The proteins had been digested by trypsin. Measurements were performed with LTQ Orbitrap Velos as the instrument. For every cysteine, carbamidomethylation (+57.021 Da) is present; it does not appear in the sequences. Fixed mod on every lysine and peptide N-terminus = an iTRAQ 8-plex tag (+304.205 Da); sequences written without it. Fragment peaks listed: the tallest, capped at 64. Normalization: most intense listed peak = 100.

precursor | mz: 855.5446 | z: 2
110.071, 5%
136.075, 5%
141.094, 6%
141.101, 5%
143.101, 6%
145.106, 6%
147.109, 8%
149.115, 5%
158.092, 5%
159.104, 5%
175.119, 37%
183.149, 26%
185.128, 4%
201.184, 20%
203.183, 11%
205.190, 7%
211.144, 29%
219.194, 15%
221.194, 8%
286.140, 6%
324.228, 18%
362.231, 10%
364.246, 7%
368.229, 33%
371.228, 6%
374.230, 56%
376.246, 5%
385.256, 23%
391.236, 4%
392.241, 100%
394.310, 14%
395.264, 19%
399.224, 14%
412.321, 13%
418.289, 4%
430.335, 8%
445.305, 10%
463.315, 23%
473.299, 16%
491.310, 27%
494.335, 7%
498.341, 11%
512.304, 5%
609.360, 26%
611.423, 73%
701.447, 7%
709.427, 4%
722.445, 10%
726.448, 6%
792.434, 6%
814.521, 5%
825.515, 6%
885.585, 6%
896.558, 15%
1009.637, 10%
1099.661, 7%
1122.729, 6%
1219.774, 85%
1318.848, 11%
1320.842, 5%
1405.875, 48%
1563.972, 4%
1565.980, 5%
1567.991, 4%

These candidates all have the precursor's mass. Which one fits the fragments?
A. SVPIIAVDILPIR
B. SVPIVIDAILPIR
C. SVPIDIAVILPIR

Option A.

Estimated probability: 0.99
Labelled peaks: 158.092 is y1-NH3, 175.119 is y1, 183.149 is internal PI-CO, 185.128 is internal IA, 211.144 is internal PI, 286.140 is internal AVD, 324.228 is internal PII, 364.246 is a1, 368.229 is y3-NH3, 385.256 is y3, 392.241 is b1, 395.264 is internal PIIA, 399.224 is internal IAVD, 463.315 is a2, 473.299 is b2-H2O, 491.310 is b2, 494.335 is internal PIIAV, 498.341 is y4, 609.360 is internal PIIAVD, 611.423 is y5, 701.447 is b4, 709.427 is y6-NH3, 726.448 is y6, 814.521 is b5, 825.515 is y7, 885.585 is b6, 896.558 is y8, 1009.637 is y9, 1099.661 is b8, 1122.729 is y10, 1219.774 is y11, 1318.848 is y12